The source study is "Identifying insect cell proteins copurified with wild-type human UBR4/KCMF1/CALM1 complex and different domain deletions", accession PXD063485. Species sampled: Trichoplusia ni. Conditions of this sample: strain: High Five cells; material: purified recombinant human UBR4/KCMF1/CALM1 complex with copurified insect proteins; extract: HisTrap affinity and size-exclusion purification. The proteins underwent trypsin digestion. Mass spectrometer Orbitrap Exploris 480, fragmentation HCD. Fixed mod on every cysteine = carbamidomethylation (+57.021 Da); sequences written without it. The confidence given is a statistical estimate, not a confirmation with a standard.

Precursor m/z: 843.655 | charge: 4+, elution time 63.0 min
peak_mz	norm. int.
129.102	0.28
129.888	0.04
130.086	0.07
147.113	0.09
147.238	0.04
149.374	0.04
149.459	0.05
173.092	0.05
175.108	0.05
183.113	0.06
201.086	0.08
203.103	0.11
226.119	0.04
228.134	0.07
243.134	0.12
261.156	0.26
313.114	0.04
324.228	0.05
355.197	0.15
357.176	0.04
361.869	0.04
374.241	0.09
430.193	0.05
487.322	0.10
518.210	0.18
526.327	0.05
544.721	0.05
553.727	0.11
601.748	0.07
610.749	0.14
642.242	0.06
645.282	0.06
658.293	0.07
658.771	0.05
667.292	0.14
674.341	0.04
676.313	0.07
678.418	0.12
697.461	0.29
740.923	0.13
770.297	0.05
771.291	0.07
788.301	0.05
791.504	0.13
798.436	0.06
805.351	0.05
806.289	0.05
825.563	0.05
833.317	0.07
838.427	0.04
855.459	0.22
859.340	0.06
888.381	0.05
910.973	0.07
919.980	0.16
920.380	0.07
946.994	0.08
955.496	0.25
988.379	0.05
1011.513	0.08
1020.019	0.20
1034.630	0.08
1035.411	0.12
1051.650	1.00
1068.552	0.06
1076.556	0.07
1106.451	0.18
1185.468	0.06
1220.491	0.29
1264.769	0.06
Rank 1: TTKEDTEDDANLEAENDTDNVPEKPILINK 99%
Mods: none
Share of listed intensity explained: 81%
Precursor neutral mass: 3370.591 Da
Peak identities:
| m/z | ion |
|---|---|
| 129.102 | y1-H2O |
| 130.086 | y1-NH3 |
| 147.113 | y1 |
| 173.092 | int EA-CO |
| 175.108 | a2 |
| 201.086 | int EA |
| 203.103 | b2 |
| 228.134 | int NL |
| 243.134 | int LE |
| 261.156 | y2 |
| 324.228 | int PIL |
| 355.197 | int PEK |
| 357.176 | int NLE |
| 374.241 | y3 |
| 430.193 | int TDNV |
| 487.322 | y4 |
| 518.210 | b9²⁺ |
| 526.327 | y9²⁺ |
| 544.721 | b10-H2O²⁺ |
| 553.727 | b10²⁺ |
| 601.748 | b11-H2O²⁺ |
| 610.749 | b11²⁺ |
| 658.771 | b12-NH3²⁺ |
| 667.292 | b12²⁺ |
| 676.313 | b6 |
| 678.418 | int PEKPIL |
| 697.461 | y6 |
| 740.923 | y13²⁺ |
| 798.436 | y14²⁺ |
| 805.351 | b7 |
| 825.563 | y7 |
| 855.459 | y15²⁺ |
| 910.973 | y16-H2O²⁺ |
| 919.980 | y16²⁺ |
| 920.380 | b8 |
| 955.496 | y17²⁺ |
| 1011.513 | y18-NH3²⁺ |
| 1020.019 | y18²⁺ |
| 1034.630 | y9-NH3 |
| 1035.411 | b9 |
| 1051.650 | y9 |
| 1076.556 | y19²⁺ |
| 1106.451 | b10 |
| 1220.491 | b11 |
| 1264.769 | y11 |